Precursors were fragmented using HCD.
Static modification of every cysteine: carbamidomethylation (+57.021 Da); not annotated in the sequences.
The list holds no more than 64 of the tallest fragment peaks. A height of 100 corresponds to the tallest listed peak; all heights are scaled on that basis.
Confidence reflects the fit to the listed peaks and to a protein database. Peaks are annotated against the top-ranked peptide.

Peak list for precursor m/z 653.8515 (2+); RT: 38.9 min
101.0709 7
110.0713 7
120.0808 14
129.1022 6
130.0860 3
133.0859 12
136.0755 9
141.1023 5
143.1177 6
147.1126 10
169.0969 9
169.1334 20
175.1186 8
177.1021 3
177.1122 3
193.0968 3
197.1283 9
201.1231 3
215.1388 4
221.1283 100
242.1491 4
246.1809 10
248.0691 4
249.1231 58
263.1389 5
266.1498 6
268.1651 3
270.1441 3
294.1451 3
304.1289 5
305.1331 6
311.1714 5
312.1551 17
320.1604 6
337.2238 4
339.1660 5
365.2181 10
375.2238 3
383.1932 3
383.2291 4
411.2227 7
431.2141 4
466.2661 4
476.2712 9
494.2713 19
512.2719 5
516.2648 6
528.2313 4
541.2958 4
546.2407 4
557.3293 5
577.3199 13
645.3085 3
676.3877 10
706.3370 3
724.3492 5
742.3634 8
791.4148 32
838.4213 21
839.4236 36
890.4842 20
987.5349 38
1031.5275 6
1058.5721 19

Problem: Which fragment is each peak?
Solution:
y1 147.11
y2 246.18
y3 375.22
y4 476.27
y5 577.32
y6 676.39
y7 791.41
y8 890.48
y9 987.53
y9^2+ 494.27
y10 1058.57
b2 249.12
b3 320.16
y1-18 129.10
y1-17 130.09
a2 221.13
int. AP-28 141.10
int. AP 169.10
int. PV-28 169.13
int. PV 197.13
int. VT 201.12
int. APV 268.17
int. PVN[Deamidated] 312.16
int. APVN[Deamidated] 383.19
int. PVN[Deamidated]V 411.22
int. VTTE 431.21
int. PVN[Deamidated]VT 512.27
imm F 120.08

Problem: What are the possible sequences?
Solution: TFAPVN[Deamidated]VTTEVK
P(correct): 0.99

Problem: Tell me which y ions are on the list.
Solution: y1, y2, y3, y4, y5, y6, y7, y8, y9 and y10.

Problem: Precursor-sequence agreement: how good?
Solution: The calculated value is m/z 653.8481, and the resulting error is +5.2 ppm.

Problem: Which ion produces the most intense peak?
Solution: The ion a2 gives the peak at m/z 221.1283; it corresponds to the first 2 residues (TF), charge 1+, minus CO.